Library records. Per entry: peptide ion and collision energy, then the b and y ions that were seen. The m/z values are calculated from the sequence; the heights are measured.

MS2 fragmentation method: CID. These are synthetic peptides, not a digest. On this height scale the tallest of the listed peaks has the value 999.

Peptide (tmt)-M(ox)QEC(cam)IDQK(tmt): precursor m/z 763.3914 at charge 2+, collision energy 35
mass=376.276, height=143 = y1
mass=504.334, height=999 = y2
mass=505.264, height=285 = b2
mass=892.476, height=143 = y5
mass=1022.448, height=714 = b6

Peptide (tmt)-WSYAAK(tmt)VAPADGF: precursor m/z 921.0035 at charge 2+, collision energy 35
mass=416.250, height=30 = b1
mass=503.282, height=20 = b2
mass=506.225, height=60 = y5
mass=577.262, height=30 = y6
mass=583.342, height=140 = b6^2
mass=632.876, height=230 = b7^2
mass=666.345, height=30 = b3
mass=668.395, height=420 = b8^2
mass=669.866, height=60 = y11^2
mass=737.382, height=40 = b4
mass=752.440, height=40 = b10^2
mass=808.419, height=40 = b5
mass=809.953, height=999 = b11^2
mass=838.464, height=60 = b12^2
mass=1033.588, height=20 = y8
mass=1104.625, height=20 = y9
mass=1165.677, height=40 = b6
mass=1175.662, height=20 = y10
mass=1264.745, height=60 = b7
mass=1335.782, height=110 = b8
mass=1338.725, height=10 = y11
mass=1425.758, height=20 = y12

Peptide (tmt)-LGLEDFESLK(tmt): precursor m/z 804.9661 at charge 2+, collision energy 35
mass=343.254, height=120 = b1
mass=376.276, height=260 = y1
mass=400.276, height=120 = b2
mass=489.360, height=110 = y2
mass=513.360, height=140 = b3
mass=576.392, height=360 = y3
mass=642.402, height=260 = b4
mass=705.434, height=100 = y4
mass=757.429, height=999 = b5
mass=852.503, height=989 = y5
mass=904.498, height=90 = b6
mass=967.530, height=290 = y6
mass=1033.540, height=350 = b7
mass=1096.572, height=190 = y7
mass=1120.572, height=100 = b8
mass=1209.656, height=80 = y8
mass=1233.656, height=130 = b9
mass=1266.678, height=370 = y9

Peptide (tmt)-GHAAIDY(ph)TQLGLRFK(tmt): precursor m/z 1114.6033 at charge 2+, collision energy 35
mass=376.276, height=60 = y1
mass=424.251, height=160 = b2
mass=495.288, height=260 = b3
mass=523.344, height=100 = y2
mass=566.325, height=300 = b4
mass=679.409, height=320 = b5
mass=717.889, height=30 = y9^2
mass=792.529, height=70 = y4
mass=794.436, height=999 = b6
mass=831.945, height=30 = y11^2
mass=849.551, height=310 = y5
mass=853.435, height=40 = b13^2
mass=867.463, height=20 = y12^2
mass=902.982, height=50 = y13^2
mass=926.969, height=220 = b14^2
mass=962.635, height=150 = y6
mass=971.511, height=100 = y14^2
mass=1037.465, height=220 = b7
mass=1090.693, height=110 = y7
mass=1138.513, height=20 = b8
mass=1191.741, height=100 = y8
mass=1266.572, height=80 = b9
mass=1379.656, height=130 = b10
mass=1434.771, height=549 = y9
mass=1436.677, height=60 = b11
mass=1549.761, height=180 = b12
mass=1662.882, height=80 = y11
mass=1705.862, height=50 = b13
mass=1733.919, height=100 = y12
mass=1804.956, height=70 = y13
mass=1852.931, height=30 = b14
mass=1942.015, height=20 = y14

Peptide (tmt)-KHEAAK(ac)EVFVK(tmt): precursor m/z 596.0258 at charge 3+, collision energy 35
mass=248.166, height=70 = b2^2
mass=312.687, height=100 = b3^2
mass=348.206, height=60 = b4^2
mass=358.265, height=10 = b1
mass=376.276, height=639 = y1
mass=383.724, height=90 = b5^2
mass=468.777, height=749 = b6^2
mass=475.344, height=509 = y2
mass=495.324, height=140 = b2
mass=510.818, height=60 = y6^2
mass=533.298, height=999 = b7^2
mass=546.337, height=100 = y7^2
mass=581.855, height=120 = y8^2
mass=582.832, height=899 = b8^2
mass=622.413, height=849 = y3
mass=624.367, height=100 = b3
mass=646.377, height=40 = y9^2
mass=656.367, height=959 = b9^2
mass=695.404, height=90 = b4
mass=705.901, height=789 = b10^2
mass=714.906, height=30 = y10^2
mass=721.481, height=410 = y4
mass=766.441, height=80 = b5
mass=850.524, height=270 = y5
mass=936.546, height=20 = b6
mass=1020.629, height=40 = y6
mass=1091.666, height=30 = y7
mass=1162.703, height=10 = y8

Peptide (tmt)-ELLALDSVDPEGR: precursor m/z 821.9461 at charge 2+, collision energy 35
mass=232.140, height=30 = y2
mass=359.213, height=50 = b1
mass=458.236, height=759 = y4
mass=472.297, height=70 = b2
mass=573.263, height=10 = y5
mass=585.381, height=80 = b3
mass=586.301, height=20 = y11^2
mass=656.418, height=100 = b4
mass=759.363, height=260 = y7
mass=769.502, height=90 = b5
mass=874.390, height=50 = y8
mass=884.529, height=380 = b6
mass=971.561, height=40 = b7
mass=987.474, height=30 = y9
mass=1058.511, height=70 = y10
mass=1070.630, height=40 = b8
mass=1171.595, height=50 = y11
mass=1185.656, height=999 = b9
mass=1284.679, height=50 = y12
mass=1411.752, height=30 = b11
mass=1468.773, height=20 = b12

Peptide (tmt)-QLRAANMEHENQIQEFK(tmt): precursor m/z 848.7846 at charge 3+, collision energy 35
mass=358.229, height=50 = b1
mass=376.276, height=150 = y1
mass=442.269, height=20 = b6^2
mass=447.268, height=20 = y5^2
mass=471.313, height=20 = b2
mass=507.789, height=40 = b7^2
mass=523.344, height=280 = y2
mass=568.319, height=30 = y7^2
mass=572.311, height=260 = b8^2
mass=627.414, height=120 = b3
mass=632.840, height=30 = y8^2
mass=640.840, height=210 = b9^2
mass=652.387, height=270 = y3
mass=698.451, height=30 = b4
mass=701.370, height=140 = y9^2
mass=705.362, height=280 = b10^2
mass=762.383, height=470 = b11^2
mass=765.891, height=30 = y10^2
mass=769.488, height=70 = b5
mass=780.445, height=579 = y4
mass=826.412, height=999 = b12^2
mass=831.411, height=110 = y11^2
mass=883.531, height=500 = b6
mass=888.433, height=30 = y12^2
mass=893.529, height=310 = y5
mass=946.984, height=360 = b14^2
mass=959.470, height=10 = y14^2
mass=1011.505, height=340 = b15^2
mass=1014.572, height=40 = b7
mass=1021.588, height=110 = y6
mass=1037.521, height=50 = y15^2
mass=1085.039, height=170 = b16^2
mass=1094.062, height=250 = y16^2
mass=1135.631, height=210 = y7
mass=1143.614, height=190 = b8
mass=1264.673, height=110 = y8
mass=1280.673, height=40 = b9
mass=1401.732, height=50 = y9
mass=1409.716, height=20 = b10
mass=1523.759, height=20 = b11

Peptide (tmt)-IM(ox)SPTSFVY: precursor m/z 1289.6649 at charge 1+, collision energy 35
mass=490.290, height=60 = b2
mass=577.322, height=100 = b3
mass=713.350, height=40 = y6
mass=775.422, height=70 = b5
mass=800.383, height=20 = y7
mass=862.454, height=150 = b6
mass=947.418, height=30 = y8
mass=1009.523, height=480 = b7
mass=1108.591, height=999 = b8

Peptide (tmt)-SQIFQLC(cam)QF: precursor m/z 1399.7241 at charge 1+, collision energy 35
mass=445.261, height=130 = b2
mass=558.345, height=270 = b3
mass=695.318, height=10 = y5
mass=705.413, height=370 = b4
mass=833.472, height=999 = b5
mass=842.387, height=20 = y6
mass=946.556, height=859 = b6
mass=955.471, height=10 = y7
mass=1083.529, height=10 = y8
mass=1106.587, height=549 = b7
mass=1234.645, height=819 = b8

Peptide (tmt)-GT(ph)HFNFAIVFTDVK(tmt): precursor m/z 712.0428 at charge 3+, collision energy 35
mass=376.276, height=280 = y1
mass=433.692, height=30 = b5^2
mass=475.344, height=220 = y2
mass=507.226, height=80 = b6^2
mass=525.823, height=10 = y7^2
mass=542.744, height=440 = b7^2
mass=561.342, height=30 = y8^2
mass=590.371, height=330 = y3
mass=599.286, height=999 = b8^2
mass=605.265, height=30 = b3
mass=634.876, height=70 = y9^2
mass=648.821, height=619 = b9^2
mass=691.419, height=390 = y4
mass=691.898, height=100 = y10^2
mass=722.355, height=80 = b10^2
mass=752.333, height=20 = b4
mass=772.879, height=50 = b11^2
mass=830.392, height=509 = b12^2
mass=838.487, height=300 = y5
mass=866.376, height=50 = b5
mass=879.926, height=190 = b13^2
mass=937.556, height=140 = y6
mass=1013.444, height=20 = b6
mass=1050.640, height=40 = y7
mass=1084.481, height=30 = b7
mass=1197.566, height=30 = b8
mass=1268.745, height=20 = y9
mass=1296.634, height=20 = b9

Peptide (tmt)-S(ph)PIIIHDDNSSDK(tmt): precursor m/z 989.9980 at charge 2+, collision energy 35
mass=376.276, height=999 = y1
mass=397.169, height=360 = b1
mass=447.722, height=40 = y6^2
mass=485.770, height=20 = b6^2
mass=491.303, height=60 = y2
mass=494.221, height=40 = b2
mass=505.235, height=30 = y7^2
mass=543.283, height=40 = b7^2
mass=573.765, height=20 = y8^2
mass=578.335, height=80 = y3
mass=600.797, height=40 = b8^2
mass=607.305, height=180 = b3
mass=630.307, height=50 = y9^2
mass=657.818, height=40 = b9^2
mass=665.367, height=100 = y4
mass=686.849, height=90 = y10^2
mass=701.334, height=60 = b10^2
mass=720.389, height=500 = b4
mass=743.391, height=80 = y11^2
mass=744.850, height=80 = b11^2
mass=779.410, height=889 = y5
mass=791.917, height=150 = y12^2
mass=802.364, height=589 = b12^2
mass=833.474, height=559 = b5
mass=894.437, height=849 = y6
mass=970.532, height=190 = b6
mass=1009.464, height=290 = y7
mass=1085.559, height=330 = b7
mass=1146.522, height=639 = y8
mass=1200.586, height=430 = b8
mass=1259.607, height=749 = y9
mass=1314.629, height=40 = b9
mass=1372.691, height=270 = y10
mass=1485.775, height=30 = y11
mass=1488.693, height=50 = b11
mass=1582.827, height=879 = y12
mass=1603.720, height=390 = b12

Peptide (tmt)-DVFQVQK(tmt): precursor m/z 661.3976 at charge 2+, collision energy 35
mass=345.197, height=849 = b1
mass=376.276, height=549 = y1
mass=444.266, height=599 = b2
mass=489.303, height=10 = y6^2
mass=504.334, height=869 = y2
mass=591.334, height=579 = b3
mass=603.403, height=689 = y3
mass=719.393, height=859 = b4
mass=731.461, height=529 = y4
mass=818.461, height=669 = b5
mass=878.530, height=999 = y5
mass=946.520, height=390 = b6
mass=977.598, height=519 = y6

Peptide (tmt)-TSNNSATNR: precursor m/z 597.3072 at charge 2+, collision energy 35
mass=175.119, height=266 = y1
mass=231.127, height=67 = y4^2
mass=274.643, height=100 = y5^2
mass=289.162, height=33 = y2
mass=331.218, height=266 = b1
mass=390.210, height=133 = y3
mass=418.250, height=166 = b2
mass=432.202, height=100 = y8^2
mass=461.247, height=200 = y4
mass=532.293, height=433 = b3
mass=548.279, height=666 = y5
mass=646.336, height=566 = b4
mass=662.322, height=166 = y6
mass=733.368, height=833 = b5
mass=776.365, height=699 = y7
mass=804.405, height=733 = b6
mass=863.397, height=733 = y8
mass=905.453, height=566 = b7
mass=1019.496, height=999 = b8